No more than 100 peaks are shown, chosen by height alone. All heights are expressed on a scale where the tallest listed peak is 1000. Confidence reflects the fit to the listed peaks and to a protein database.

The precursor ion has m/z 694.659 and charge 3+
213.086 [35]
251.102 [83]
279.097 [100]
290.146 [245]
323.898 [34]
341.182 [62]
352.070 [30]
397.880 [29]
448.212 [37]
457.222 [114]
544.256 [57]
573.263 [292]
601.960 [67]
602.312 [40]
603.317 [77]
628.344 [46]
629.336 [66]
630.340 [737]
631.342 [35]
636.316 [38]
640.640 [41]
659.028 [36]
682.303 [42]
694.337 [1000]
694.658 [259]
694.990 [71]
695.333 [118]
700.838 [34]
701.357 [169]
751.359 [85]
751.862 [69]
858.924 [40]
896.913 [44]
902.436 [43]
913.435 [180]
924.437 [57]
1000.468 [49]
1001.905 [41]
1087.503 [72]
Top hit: YDSSKTELASSPDKPADDR (near certain)
Mods: none
Elemental formula: C86H136N24O36
Theoretical neutral mass: 2080.9549 Da
Matched intensity: 50%
Backbone bonds with an ion: 12 of 18
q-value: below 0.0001
Protein: Porin domain-containing protein (CT0893, Q8KE01)
Neutral mass: 2080.955 Da
Stretches of unproven order: Y1-D2, S4-K5, P12-D13, P15-D17, D18-R19
Ion assignments: int(PD) 213.086; a2 251.102; b2 279.097; y2 290.146; int(PDK) 341.182; y8-H2O++ 448.212; y8++ 457.222; y10++ 544.256; y5 573.263; y17+++ 601.960; y12++ 636.316; b6 682.303; parent+++ 694.658; parent+++ isotope 694.990; y13++ 700.838; y6 701.357; y14++ 751.359; y14++ isotope 751.862; y16++ 858.924; b17++ 896.913; y17++ 902.436; y8 913.435; b8 924.437; y9 1000.468; y10 1087.503

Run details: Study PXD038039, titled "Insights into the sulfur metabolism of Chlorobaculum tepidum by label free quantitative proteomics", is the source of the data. This sample is of Chlorobaculum tepidum TLS origin. The sample: material: whole cell lysate; time: 40 hours post incubation. Enzyme: trypsin. Fragmentation = HCD.